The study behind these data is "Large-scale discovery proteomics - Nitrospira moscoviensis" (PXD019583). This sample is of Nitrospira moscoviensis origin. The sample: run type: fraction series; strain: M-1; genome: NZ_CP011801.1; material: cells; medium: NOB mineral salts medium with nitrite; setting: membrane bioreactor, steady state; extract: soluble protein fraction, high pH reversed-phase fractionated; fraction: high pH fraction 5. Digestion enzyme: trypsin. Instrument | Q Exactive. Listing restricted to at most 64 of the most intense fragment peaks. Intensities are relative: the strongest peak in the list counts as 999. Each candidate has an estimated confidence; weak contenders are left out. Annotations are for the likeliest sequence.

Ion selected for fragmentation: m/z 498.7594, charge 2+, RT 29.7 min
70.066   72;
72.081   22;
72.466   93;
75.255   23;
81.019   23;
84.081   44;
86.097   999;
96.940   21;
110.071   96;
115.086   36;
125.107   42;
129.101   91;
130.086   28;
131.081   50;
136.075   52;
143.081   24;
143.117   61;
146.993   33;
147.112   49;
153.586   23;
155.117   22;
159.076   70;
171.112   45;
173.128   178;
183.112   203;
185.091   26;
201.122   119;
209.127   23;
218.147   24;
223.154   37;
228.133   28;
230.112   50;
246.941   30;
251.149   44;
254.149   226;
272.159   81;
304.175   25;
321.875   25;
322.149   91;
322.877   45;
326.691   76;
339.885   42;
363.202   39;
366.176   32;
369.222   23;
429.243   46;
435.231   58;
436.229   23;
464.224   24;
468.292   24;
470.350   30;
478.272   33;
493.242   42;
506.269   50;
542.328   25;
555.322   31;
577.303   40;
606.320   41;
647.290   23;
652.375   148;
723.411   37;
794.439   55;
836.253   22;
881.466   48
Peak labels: 147.112 [y1 +K], 493.242 [y5], 606.320 [y6 +L], 171.112 [b2 +LG], 228.133 [b3 +G], 129.101 [y1-H2O], 130.086 [y1-NH3], 429.243 [y5-CH4SO], 542.328 [y6-CH4SO], 143.117 [a2], 84.081 [Imm-K-NH3], 86.097 [Imm-L/I], 136.075 [Imm-Y]
Candidate peptides: {"LGGYLAAM(ox)GK": "99%"}
Mods: oxidation on M8; Elemental formula: C44H73N11O13S; Mass error: -6.8 ppm; Share of listed intensity explained: 36%; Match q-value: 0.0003; Protein: 2-C-methyl-D-erythritol 2,4-cyclodiphosphate synthase (ispF, A0A0K2GFY9); Position in protein: 105-114; Organism: Nitrospira moscoviensis; Neutral mass: 995.504 Da; Residues whose order the peaks leave open: L1-G2, A6-G9